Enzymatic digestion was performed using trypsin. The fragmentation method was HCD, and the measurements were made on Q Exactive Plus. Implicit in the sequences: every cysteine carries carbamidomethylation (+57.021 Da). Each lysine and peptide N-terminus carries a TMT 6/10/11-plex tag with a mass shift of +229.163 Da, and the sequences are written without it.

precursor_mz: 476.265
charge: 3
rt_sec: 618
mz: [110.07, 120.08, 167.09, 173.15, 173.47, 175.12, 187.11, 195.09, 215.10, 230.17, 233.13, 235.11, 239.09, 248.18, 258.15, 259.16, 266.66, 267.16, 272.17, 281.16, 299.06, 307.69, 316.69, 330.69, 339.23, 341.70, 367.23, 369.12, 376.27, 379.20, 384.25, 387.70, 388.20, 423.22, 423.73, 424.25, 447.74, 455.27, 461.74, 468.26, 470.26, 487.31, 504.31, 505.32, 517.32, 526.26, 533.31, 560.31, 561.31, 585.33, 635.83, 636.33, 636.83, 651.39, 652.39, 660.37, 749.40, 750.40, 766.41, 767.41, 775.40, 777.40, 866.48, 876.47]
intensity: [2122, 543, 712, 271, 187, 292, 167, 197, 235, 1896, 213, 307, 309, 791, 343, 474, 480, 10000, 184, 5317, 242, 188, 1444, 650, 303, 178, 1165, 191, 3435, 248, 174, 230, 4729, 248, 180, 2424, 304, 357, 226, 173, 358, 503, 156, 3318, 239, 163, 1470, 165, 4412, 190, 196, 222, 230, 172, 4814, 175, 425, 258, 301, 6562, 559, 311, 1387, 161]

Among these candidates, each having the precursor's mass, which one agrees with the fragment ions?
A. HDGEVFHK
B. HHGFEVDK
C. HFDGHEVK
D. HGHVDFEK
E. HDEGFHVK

Chosen: D (HGHVDFEK). Matched b and y ions: 3 for A, 6 for B, 3 for C, 15 for D and 3 for E.

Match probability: 0.99
Ions assigned: 110.07 immonium H, 120.08 immonium F, 167.09 GH-CO internal, 187.11 VD-CO internal, 195.09 GH internal, 215.10 VD internal, 230.17 whole tag, 281.16 b3^2+, 330.69 b4^2+, 339.23 a1, 367.23 b1, 376.27 y1, 379.20 b5-H2O^2+, 388.20 b5^2+, 424.25 b2, 461.74 b6^2+, 470.26 parent-H2O^3+, 487.31 y2-H2O, 505.32 y2, 526.26 b7^2+, 533.31 a3, 561.31 b3, 652.39 y3, 660.37 b4, 749.40 y4-H2O, 767.41 y4, 775.40 b5, 866.48 y5